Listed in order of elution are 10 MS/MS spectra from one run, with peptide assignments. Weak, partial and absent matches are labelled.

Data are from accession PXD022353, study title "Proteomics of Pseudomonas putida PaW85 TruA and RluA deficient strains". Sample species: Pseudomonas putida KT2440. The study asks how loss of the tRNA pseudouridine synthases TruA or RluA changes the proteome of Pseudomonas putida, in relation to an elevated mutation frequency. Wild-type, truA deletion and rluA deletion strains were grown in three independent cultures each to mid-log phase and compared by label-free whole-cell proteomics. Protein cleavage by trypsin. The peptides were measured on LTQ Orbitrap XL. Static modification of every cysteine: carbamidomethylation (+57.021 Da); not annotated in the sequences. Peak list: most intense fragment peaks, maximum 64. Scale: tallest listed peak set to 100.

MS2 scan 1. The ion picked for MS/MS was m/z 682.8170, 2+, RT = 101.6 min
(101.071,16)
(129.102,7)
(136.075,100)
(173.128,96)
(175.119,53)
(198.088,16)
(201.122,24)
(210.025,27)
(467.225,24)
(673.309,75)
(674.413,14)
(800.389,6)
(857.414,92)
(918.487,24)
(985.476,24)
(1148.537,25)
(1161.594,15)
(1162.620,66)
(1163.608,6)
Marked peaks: 175.119 is y(1), 467.225 is y(3), 800.389 is y(6), 857.414 is y(7), 985.476 is y(8), 1148.537 is y(9), 198.088 is b(2)-18, 101.071 is a(1), 673.309 is prec-18^2, 136.075 is imm. Y
Top candidate: QSYQGSFVYER with an M+1 precursor
Match probability: 99%
Residues whose order the peaks leave open: Q1-S2, S6-V8, Y9-E10

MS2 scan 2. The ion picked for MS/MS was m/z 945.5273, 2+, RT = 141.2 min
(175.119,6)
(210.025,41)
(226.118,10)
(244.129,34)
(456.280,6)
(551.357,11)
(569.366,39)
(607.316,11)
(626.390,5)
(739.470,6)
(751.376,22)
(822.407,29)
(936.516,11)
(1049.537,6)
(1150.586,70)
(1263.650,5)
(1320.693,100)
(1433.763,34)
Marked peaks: 175.119 is y(1), 607.316 is y(5), 751.376 is y(7), 822.407 is y(8), 1049.537 is y(10), 1150.586 is y(11), 1263.650 is y(12), 1320.693 is y(13), 1433.763 is y(14), 456.280 is b(4), 569.366 is b(5), 626.390 is b(6), 739.470 is b(7), 551.357 is b(5)-18, 936.516 is prec-17^2, 244.129 is internal DK
Top candidate: VIDKLGITNLAGSPTAYR with an M+1 precursor
Match probability: 99%
Residues whose order the peaks leave open: V1-K4, N9-L10, G12-S13, P14-Y17

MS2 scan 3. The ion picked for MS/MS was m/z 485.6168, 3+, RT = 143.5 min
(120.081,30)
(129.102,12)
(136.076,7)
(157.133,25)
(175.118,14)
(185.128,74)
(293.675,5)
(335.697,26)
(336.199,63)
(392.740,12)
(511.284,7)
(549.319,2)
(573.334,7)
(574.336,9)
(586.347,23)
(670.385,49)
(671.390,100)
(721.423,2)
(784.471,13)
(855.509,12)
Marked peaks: 175.118 is y(1), 586.347 is y(4), 293.675 is y(4)^2, 549.319 is y(9)^2, 511.284 is b(5), 721.423 is b(7), 120.081 is imm. F
Top candidate: KLDPGPLFPWKR with an M+1 precursor
Match probability: 90%
Residues whose order the peaks leave open: K1-D3, P4-G5, P6-L7, P9-K11

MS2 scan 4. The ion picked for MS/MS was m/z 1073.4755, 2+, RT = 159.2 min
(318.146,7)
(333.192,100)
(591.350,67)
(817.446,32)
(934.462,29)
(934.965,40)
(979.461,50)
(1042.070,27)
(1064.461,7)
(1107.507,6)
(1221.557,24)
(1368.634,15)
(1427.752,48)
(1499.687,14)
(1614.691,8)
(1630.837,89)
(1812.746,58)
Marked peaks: 333.192 is y(2), 979.461 is y(7), 1107.507 is y(9), 1221.557 is y(10), 1368.634 is y(11), 1499.687 is y(12), 1614.691 is y(13), 1812.746 is b(16), 1064.461 is prec-17^2
Top candidate: TSDNLDMFNGAPDRYDWK with an M+1 precursor
Match probability: 90%
Residues whose order the peaks leave open: T1-L5, G10-A11, P12-D16, W17-K18

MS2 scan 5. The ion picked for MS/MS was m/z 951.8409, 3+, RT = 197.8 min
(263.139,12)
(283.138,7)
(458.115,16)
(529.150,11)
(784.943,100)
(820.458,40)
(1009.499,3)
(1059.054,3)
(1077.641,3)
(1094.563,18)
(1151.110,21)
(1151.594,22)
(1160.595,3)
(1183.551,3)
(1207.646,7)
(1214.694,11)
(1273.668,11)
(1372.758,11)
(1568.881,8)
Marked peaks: 1160.595 is y(10), 1273.668 is y(11), 1009.499 is y(18)^2, 1059.054 is y(19)^2, 1094.563 is y(20)^2, 1151.110 is y(21)^2, 1207.646 is y(22)^2
Top candidate: VGPGQILAVDTETGQILDTDAIDNRLK with an M+1 precursor
Match probability: 90%
Residues whose order the peaks leave open: V1-Q5, D10-I16, D18-K27

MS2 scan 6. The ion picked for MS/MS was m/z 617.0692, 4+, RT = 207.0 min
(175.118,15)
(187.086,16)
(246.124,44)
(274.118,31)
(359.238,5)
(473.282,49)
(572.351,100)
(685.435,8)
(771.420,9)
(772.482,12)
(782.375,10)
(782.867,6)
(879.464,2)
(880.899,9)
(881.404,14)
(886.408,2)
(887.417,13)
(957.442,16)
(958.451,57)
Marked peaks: 175.118 is y(1), 359.238 is y(3), 473.282 is y(4), 572.351 is y(5), 685.435 is y(6), 772.482 is y(7), 771.420 is y(14)^2, 879.464 is y(16)^2, 782.375 is b(14)^2, 880.899 is b(16)-18^2, 881.404 is b(16)-17^2
Top candidate: EAKDYVSEVDRAAEQSIVNALR with an M+2 precursor
Match probability: 90%
Residues whose order the peaks leave open: E1-V6, S7-E8, V9-E14, A20-L21

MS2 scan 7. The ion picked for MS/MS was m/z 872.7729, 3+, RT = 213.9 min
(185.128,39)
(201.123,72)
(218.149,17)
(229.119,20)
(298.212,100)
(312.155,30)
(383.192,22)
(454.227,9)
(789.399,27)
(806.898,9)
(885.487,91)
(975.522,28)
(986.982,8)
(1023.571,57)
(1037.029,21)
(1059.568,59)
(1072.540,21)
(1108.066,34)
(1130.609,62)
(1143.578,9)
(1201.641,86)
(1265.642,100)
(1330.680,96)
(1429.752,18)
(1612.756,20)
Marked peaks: 789.399 is y(7), 1265.642 is y(11), 1612.756 is y(14), 806.898 is y(14)^2, 1037.029 is y(18)^2, 1072.540 is y(19)^2, 1108.066 is y(20)^2, 1143.578 is y(21)^2, 229.119 is b(2), 312.155 is b(3)-18, 383.192 is b(4)-18, 454.227 is b(5)-18, 201.123 is a(2)
Top candidate: EVTAAAVN[+0.9840]FVFAEPEHIGWQVSGR with an M+1 precursor
Match probability: 75%
Other possibilities: EVTAAAVNFVFAEPEHIGWQVSGR with an M+2 precursor, 10%
The extra dalton could be deamidation or an isotope peak.

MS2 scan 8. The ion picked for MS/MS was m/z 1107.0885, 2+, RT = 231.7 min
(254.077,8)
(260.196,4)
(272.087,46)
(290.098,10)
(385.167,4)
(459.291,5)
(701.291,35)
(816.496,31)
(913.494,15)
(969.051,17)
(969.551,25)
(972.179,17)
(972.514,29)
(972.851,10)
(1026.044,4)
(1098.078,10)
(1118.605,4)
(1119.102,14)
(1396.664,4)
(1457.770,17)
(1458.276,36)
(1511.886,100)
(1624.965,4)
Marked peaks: 260.196 is y(2), 459.291 is y(4), 816.496 is y(7), 1511.886 is y(13), 1624.965 is y(14), 969.051 is y(18)^2, 701.291 is b(7), 1396.664 is b(13), 1098.078 is prec-17^2, 969.551 is y(18)^2 isotope
Top candidate: CDGPSALPLDKLEPFLAQIK with an M+1 precursor
Match probability: 90%
Residues whose order the peaks leave open: C1-D2, G3-A6, P8-E13, P14-L16, A17-Q18, I19-K20

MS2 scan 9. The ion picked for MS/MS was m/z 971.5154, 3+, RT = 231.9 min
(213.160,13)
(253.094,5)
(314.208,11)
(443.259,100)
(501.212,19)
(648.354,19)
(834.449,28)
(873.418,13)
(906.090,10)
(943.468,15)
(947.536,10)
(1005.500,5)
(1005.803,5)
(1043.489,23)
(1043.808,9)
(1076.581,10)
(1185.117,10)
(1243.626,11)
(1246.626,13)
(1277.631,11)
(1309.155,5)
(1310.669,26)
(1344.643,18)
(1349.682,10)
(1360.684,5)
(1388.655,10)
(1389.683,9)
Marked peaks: 648.354 is y(6), 834.449 is y(8), 947.536 is y(9), 1076.581 is y(10), 1310.669 is y(12), 1349.682 is y(24)^2, 213.160 is b(2), 314.208 is b(3)
Top candidate: VLTMVCEGLLN[+0.9840]KQIAYELSVSEATIK with an M+2 precursor
Match probability: 60%
Other possibilities: VLTMVCEGLLNKQIAYELSVSEATIK with an M+3 precursor, 15%; VLTMVCEGLLNKQ[+0.9840]IAYELSVSEATIK with an M+2 precursor, 15%
The extra dalton could be deamidation or an isotope peak.

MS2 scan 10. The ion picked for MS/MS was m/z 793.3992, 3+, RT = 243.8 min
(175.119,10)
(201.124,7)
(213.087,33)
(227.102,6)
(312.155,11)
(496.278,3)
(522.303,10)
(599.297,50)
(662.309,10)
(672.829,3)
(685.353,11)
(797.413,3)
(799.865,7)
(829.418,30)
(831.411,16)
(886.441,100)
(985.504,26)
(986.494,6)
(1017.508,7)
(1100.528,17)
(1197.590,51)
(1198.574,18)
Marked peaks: 175.119 is y(1), 522.303 is y(4), 829.418 is y(7), 886.441 is y(8), 985.504 is y(9), 1100.528 is y(10), 1197.590 is y(11), 599.297 is y(11)^2, 672.829 is y(12)^2, 201.124 is internal LS, 213.087 is internal PD, 227.102 is internal PE, 312.155 is internal PDV, 496.278 is internal PEVGI
Top candidate: LGM[+15.9949]PEVGIGYFPDVGGSYFLSR with an M+1 precursor
Match probability: 90%
Residues whose order the peaks leave open: L1-Y10, G16-Y18, F19-S21